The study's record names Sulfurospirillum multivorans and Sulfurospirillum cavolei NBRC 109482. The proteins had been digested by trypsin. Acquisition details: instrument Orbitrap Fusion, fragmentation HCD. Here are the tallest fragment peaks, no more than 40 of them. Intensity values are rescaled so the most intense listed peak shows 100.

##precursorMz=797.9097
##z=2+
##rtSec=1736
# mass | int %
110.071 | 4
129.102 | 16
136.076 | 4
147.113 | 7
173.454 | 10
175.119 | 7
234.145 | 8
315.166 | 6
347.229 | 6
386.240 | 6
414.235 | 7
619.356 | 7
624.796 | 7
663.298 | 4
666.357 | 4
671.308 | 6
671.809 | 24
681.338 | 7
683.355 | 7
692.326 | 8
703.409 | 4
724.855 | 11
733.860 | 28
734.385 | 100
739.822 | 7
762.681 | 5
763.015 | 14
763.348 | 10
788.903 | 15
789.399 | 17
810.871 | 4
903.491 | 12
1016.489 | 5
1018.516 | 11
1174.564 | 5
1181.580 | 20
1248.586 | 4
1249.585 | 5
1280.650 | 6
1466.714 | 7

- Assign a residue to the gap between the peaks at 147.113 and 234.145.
  Observed difference: 87.032. Matching residue: serine (S). Residue mass: 87.032.

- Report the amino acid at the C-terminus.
  K, that is, lysine.

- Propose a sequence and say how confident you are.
  KGEVYDAERAELSK [high, 99%]

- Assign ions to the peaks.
  - y13^2+, 733.860
- y10, 1181.580
- parent-NH3^2+, 789.399
- y1-H2O, 129.102
- parent-H2O^2+, 788.903
- y8, 903.491
- y9, 1018.516
- b13^2+, 724.855
- b6, 692.326
- y2, 234.145
- b12^2+, 681.338
- y13, 1466.714
- b11^2+, 624.796
- b4, 414.235
- y1, 147.113
- y11, 1280.650
- y3, 347.229
- a4, 386.240
- b3, 315.166
- b11 isotope, 1249.585
- b11, 1248.586
- y6, 703.409
- immonium Y, 136.076

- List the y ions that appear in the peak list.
  y1, y2, y3, y6, y8, y9, y10, y11 and y13.

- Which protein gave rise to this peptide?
  Outer membrane protein assembly factor BamA (SMUL_0310, A0AA86E1C2, Sulfurospirillum multivorans), residues 113 to 126.